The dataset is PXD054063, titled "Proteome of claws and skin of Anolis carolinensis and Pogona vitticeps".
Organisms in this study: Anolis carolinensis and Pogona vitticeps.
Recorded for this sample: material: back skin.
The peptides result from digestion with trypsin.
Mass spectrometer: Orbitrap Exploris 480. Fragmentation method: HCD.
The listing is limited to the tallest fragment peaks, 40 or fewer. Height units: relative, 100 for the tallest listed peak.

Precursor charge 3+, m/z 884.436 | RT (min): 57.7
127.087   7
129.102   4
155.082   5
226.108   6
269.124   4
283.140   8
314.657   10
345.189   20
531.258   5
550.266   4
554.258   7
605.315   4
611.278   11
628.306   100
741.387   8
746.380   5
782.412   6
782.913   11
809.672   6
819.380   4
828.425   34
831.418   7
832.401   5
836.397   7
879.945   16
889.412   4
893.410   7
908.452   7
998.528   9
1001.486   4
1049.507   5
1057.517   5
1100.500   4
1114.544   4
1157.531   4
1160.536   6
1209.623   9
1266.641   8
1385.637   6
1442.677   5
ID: GDVGPQGPQGPP[+15.9949]GPQGPNGLSIPGEP[+15.9949]GR
Confidence: fair
Neutral mass: 2650.286 Da
Marked peaks:
628.31 y6
828.43 y8
345.19 y3
879.95 y18++
611.28 b7
314.66 y6++
1209.62 y12
998.53 y10
283.14 int GPQ
1266.64 y13
741.39 y7
554.26 b6
836.40 b9
831.42 y17++
127.09 int GP-CO
893.41 b10
908.45 y19++
1160.54 b13
1385.64 b15
155.08 int GP
746.38 y15++
1442.68 b16
1049.51 y22++
531.26 y5
605.32 y12++
269.12 int GPN
550.27 int PQGPP[+15.9949]G